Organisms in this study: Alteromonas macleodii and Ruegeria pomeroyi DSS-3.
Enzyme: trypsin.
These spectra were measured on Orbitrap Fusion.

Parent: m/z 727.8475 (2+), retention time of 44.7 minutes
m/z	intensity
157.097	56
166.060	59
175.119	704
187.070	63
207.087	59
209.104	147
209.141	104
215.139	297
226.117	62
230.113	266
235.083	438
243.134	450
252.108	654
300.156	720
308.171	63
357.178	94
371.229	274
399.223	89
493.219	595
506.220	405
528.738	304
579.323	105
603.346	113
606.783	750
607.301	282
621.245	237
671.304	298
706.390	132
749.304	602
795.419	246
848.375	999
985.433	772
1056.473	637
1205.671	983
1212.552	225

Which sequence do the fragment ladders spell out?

Precursor (2+) at m/z 727.8475: neutral mass 1453.680 Da.

From the C-terminus, the y series, with water plus one proton (19.018) as its origin:
y1 175.119: +156.101 = R
y 506.220: +331.101 = a gap of unknown composition
y 621.245: +115.025 = D
y 749.304: +128.059 = Q
y 848.375: +99.071 = V
y 985.433: +137.058 = H
y 1056.473: +71.040 = A
y 1212.552: +156.079 = a gap consistent with G + V
Gap from the last y ion to MH+: 242.14 = a gap consistent with E + L/I, or K + N

b ladder as read from the N-terminus, with a proton (1.007) as the base:
b2 243.134: +242.127 = a gap consistent with E + L/I, or K + N
b3 300.156: +57.022 = G
b4 399.223: +99.067 = V
b 706.390: +307.167 = a gap of unknown composition

Reading, N- to C-terminus: [gap 242.127]GVAHVQD[gap 331.101]R (unresolved stretches are given as masses).

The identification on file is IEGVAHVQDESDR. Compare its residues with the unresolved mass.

242.127: IE, 242.127 by calculation
331.101: ESD, 331.102 by calculation
The peptide's calculated mass is 1453.680 Da.

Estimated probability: 0.99
Ions assigned: int(GV) = 157.097, y1 = 175.119, int(EG) = 187.070, int(AH) = 209.104, a2 = 215.139, b2 = 243.134, b3 = 300.156, int(VAH) = 308.171, int(EGVA) = 357.178, a4 = 371.229, b4 = 399.223, y8^2 = 493.219, y4 = 506.220, y9^2 = 528.738, y11^2 = 606.783, y5 = 621.245, y12^2 = 671.304, b7 = 706.390, y6 = 749.304, y7 = 848.375, y8 = 985.433, y9 = 1056.473, y11 = 1212.552